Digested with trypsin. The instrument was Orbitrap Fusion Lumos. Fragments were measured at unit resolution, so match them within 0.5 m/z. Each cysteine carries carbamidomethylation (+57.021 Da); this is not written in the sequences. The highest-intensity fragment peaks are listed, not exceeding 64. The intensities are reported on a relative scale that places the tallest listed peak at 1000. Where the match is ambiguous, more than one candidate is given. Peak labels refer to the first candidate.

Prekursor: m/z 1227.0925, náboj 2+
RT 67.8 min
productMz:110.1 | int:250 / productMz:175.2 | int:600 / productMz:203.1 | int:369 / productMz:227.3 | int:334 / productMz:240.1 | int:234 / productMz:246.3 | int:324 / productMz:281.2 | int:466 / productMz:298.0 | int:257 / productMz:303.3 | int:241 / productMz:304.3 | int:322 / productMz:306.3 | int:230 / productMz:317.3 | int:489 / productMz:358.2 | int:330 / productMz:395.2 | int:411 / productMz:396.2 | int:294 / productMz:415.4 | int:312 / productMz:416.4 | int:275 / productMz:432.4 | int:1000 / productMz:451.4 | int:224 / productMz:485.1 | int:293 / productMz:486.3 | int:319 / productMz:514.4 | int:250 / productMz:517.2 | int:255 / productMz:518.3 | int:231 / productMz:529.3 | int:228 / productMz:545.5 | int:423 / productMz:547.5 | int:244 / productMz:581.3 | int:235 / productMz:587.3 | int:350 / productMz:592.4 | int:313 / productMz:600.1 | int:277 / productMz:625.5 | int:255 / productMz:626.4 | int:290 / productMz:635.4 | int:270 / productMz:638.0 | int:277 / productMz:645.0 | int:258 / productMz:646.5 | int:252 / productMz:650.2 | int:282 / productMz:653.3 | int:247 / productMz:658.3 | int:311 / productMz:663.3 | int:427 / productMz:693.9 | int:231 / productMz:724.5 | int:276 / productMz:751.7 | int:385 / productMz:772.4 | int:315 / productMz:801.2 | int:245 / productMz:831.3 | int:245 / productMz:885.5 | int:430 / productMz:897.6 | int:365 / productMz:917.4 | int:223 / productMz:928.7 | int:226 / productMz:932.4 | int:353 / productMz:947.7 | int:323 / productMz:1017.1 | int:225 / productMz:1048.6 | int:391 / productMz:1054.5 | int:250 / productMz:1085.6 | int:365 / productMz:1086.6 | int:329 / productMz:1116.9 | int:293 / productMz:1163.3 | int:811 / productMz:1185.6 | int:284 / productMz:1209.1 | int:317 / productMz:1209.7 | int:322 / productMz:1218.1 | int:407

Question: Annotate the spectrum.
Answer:
y1	175.2
y2	246.3
y3	317.3
y5	545.5
y7	772.4
y8	885.5
y9	1048.6
y10	1185.6
y21^2	1163.3
b3	358.2
b5	592.4
b6	663.3
y6-H2O	626.4
b8-NH3	831.3
a6	635.4
a10	1054.5
p-H2O^2	1218.1
Imm-H	110.1

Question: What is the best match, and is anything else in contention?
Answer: {"KDNYAAANFSEGHYLQVEVAAR": "99%"}